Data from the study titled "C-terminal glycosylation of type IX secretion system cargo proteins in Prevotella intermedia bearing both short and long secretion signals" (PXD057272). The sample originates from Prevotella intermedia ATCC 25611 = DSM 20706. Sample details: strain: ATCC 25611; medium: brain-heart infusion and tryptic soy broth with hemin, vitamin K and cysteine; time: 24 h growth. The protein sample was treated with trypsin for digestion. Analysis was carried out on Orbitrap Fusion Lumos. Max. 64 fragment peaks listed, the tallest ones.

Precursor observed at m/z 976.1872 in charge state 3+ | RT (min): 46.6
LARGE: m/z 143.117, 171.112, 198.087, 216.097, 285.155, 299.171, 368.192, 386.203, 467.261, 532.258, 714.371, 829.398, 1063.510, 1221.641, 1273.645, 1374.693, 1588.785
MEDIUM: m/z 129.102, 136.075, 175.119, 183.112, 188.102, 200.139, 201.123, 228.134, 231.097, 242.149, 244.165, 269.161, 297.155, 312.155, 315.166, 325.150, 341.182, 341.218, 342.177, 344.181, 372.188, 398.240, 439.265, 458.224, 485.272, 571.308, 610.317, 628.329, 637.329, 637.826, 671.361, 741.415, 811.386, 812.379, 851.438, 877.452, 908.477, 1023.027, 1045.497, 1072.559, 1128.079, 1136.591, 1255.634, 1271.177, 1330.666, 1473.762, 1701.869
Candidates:
#1 AVNTVGIQVTEIIDVTPLPHN(+0.98)GC(+57.02)RPPK | confident, 99%
Bonds covered: 17 of 26
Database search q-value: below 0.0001
Source protein: Small ribosomal subunit protein uS11 (rpsK, A0A0H5B610)
Annotation:
129.102  y(1)-H2O+
143.117  a(2)+
171.112  b(2)+
183.112  internal TV-H2O
188.102  internal NT-CO
198.087  internal NT-H2O
200.139  internal QV-CO
201.123  internal TV
216.097  internal NT
228.134  internal QV
231.097  internal TE
242.149  internal IQ
244.165  y(2)+
285.155  b(3)+
297.155  internal VNT-H2O
299.171  internal GIQ
315.166  internal VNT
341.218  y(3)+
344.181  internal TEI
368.192  b(4)-H2O+
372.188  internal NTVG
386.203  b(4)+
398.240  internal VGIQ
458.224  internal QVTE
467.261  b(5)-H2O+
485.272  b(5)+
532.258  y(9)++
637.329  y(11)++
637.826  y(11)++ isotope
714.371  y(6)+
829.398  y(7)+
851.438  y(15)++
1023.027  y(18)++
1063.510  y(9)+
1072.559  y(19)++
1128.079  y(20)-NH3++
1136.591  y(20)++
1221.641  y(22)++
1271.177  y(23)++
1273.645  y(11)+
1374.693  y(12)+
1473.762  y(13)+
1588.785  y(14)+
1701.869  y(15)+